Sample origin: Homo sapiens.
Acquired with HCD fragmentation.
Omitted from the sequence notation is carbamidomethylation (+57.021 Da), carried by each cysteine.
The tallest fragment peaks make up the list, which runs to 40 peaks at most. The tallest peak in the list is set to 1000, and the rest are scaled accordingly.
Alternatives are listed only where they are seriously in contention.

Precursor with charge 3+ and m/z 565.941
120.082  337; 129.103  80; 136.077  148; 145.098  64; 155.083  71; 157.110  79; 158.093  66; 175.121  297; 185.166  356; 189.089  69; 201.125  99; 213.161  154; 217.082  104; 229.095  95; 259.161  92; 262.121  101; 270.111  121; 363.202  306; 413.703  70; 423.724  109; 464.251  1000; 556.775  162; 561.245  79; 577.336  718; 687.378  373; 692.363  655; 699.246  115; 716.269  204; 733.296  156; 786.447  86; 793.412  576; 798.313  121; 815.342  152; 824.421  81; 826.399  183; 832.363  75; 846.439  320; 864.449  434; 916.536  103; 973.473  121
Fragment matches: immonium F (120.082), y1-H2O (157.110), y1-NH3 (158.093), y1 (175.121), int(TS) (189.089), int(TD) (217.082), int(NN) (229.095), b2 (262.121), y3 (363.202), y8-H2O 2+ (423.724), y4 (464.251), b5 (561.245), y5 (577.336), y6 (692.363), b7-NH3 (716.269), b7 (733.296), y7 (793.412), b8-NH3 (815.342), b8 (832.363), y8-H2O (846.439), y8 (864.449)
Putative peptide: FNNNADGVATDITSTR
Assignment confidence: 99%
Elemental formula: C69H110N22O28; Calculated monoisotopic mass: 1694.7860 Da; Organism: Homo sapiens; Measured neutral mass: 1694.801 Da; Stretches of unproven order: F1-N2, N3-A5, D6-G7, S14-T15